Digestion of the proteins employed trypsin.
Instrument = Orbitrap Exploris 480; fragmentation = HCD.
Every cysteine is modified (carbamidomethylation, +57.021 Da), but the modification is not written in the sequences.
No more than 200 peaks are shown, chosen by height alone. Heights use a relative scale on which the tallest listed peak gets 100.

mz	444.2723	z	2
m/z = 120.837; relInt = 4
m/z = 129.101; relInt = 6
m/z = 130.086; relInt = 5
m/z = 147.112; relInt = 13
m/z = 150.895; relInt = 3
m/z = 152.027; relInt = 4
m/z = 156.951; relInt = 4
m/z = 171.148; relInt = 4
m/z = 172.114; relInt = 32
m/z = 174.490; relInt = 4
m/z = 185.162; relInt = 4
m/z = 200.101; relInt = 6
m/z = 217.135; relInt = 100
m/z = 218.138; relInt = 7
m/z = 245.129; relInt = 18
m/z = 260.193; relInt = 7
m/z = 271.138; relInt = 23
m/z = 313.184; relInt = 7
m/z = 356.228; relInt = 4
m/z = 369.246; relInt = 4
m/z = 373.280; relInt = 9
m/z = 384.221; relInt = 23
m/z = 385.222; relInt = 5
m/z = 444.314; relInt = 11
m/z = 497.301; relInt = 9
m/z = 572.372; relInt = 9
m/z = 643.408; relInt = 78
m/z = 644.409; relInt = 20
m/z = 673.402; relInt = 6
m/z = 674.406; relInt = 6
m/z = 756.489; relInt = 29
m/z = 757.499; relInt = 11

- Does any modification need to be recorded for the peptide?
  The answer is no.

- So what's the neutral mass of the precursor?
  First m/z − 1.00728, then × 2: 886.530 Da.

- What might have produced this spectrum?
  #1 MLAQALIK [firm, 99%]

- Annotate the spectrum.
  129.101  y1-18
130.086  y1-17
147.112  y1
200.101  internal AQ
217.135  a2
218.138  a2 iso1
245.129  b2
260.193  y2
271.138  internal AQA
313.184  internal LAQ
373.280  y3
384.221  internal LAQA
385.222  internal LAQA iso1
572.372  y5
643.408  y6
644.409  y6 iso1
756.489  y7

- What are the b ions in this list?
  b2.